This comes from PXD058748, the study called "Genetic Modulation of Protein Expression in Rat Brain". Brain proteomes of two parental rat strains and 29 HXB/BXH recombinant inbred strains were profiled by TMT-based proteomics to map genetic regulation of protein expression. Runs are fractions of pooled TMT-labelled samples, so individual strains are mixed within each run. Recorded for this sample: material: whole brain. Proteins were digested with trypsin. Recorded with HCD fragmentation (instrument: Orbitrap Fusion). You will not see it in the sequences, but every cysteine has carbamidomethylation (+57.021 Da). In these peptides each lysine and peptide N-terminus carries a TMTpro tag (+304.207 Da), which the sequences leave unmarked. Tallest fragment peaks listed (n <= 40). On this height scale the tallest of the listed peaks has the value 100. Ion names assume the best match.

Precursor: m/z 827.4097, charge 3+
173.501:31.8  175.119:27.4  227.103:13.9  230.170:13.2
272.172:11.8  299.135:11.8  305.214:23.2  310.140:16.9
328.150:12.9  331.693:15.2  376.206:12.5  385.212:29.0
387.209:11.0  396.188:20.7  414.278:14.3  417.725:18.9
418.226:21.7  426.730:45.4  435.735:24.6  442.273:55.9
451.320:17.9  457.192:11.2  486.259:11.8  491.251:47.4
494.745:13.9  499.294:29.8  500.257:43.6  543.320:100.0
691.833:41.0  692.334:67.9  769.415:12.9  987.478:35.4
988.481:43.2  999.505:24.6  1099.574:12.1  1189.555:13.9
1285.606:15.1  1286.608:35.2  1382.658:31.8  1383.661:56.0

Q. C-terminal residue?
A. It is arginine (R).

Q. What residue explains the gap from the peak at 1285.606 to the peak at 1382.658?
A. A difference of 97.052 is observed; it matches proline (P), residue mass 97.053.

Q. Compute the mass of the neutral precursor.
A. The m/z less the proton mass (1.00728), all multiplied by 3, is 2479.207 Da.

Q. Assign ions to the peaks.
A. {"b2": 543.320, "y11²⁺ M+1": 692.334, "b1": 442.273, "b6-H2O²⁺": 491.251, "b5-H2O²⁺": 426.730, "b6²⁺": 500.257, "y7 M+1": 988.481, "y11²⁺": 691.833, "y7": 987.478, "y11": 1382.658, "b4²⁺": 385.212, "y1": 175.119, "b6": 999.505, "b5²⁺": 435.735, "whole tag": 305.214, "internal-PPSN": 396.188, "internal-TPE-H2O": 310.140, "y10": 1285.606, "a1": 414.278, "internal-PE": 227.103, "b4": 769.415, "internal-TPE": 328.150, "b4-H2O²⁺": 376.206, "internal-PSN": 299.135, "internal-PETE": 457.192}

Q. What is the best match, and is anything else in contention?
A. {"HTPETEVPPSNPWQNWTR": 0.99}

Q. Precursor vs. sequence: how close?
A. Calc. m/z 827.4141, error -5.3 ppm.

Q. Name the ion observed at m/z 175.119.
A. The peak at m/z 175.119 is assigned to y1, which represents the last residue (R), charge 1+.

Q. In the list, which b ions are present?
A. b1, b2, b4, b5 and b6.

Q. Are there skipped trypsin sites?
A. No missed sites.